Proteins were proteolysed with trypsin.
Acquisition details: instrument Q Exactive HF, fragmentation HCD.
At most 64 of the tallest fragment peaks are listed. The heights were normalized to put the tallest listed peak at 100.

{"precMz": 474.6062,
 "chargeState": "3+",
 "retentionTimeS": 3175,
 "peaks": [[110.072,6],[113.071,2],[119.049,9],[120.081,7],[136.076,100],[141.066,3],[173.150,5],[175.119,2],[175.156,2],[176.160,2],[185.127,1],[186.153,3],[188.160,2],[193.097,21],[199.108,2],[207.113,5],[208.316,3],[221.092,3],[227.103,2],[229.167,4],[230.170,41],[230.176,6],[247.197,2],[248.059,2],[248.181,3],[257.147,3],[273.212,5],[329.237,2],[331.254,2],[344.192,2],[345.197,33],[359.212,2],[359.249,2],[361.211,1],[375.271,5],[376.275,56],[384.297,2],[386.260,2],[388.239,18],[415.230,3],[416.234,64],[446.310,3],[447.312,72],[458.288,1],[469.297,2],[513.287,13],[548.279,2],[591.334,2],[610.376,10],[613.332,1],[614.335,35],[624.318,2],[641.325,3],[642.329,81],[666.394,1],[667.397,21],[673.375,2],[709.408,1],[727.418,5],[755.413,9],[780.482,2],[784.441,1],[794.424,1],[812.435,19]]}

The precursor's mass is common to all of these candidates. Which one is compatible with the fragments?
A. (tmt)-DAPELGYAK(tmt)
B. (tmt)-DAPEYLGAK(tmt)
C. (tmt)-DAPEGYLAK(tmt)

Option A.

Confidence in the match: 0.99
Marked peaks:
136.076: imm Y
642.329: b4
447.312: y2
416.234: b2
376.275: y1
230.170: cleaved tag
614.335: a4
345.197: b1
193.097: int. GY-CO
667.397: y4
812.435: b6
388.239: a2
513.287: b3
610.376: y3
755.413: b5
727.418: a5
221.092: int. GY
359.249: y1-NH3
227.103: int. PE
780.482: y5
199.108: int. PE-CO
624.318: b4-H2O
794.424: b6-H2O
784.441: a6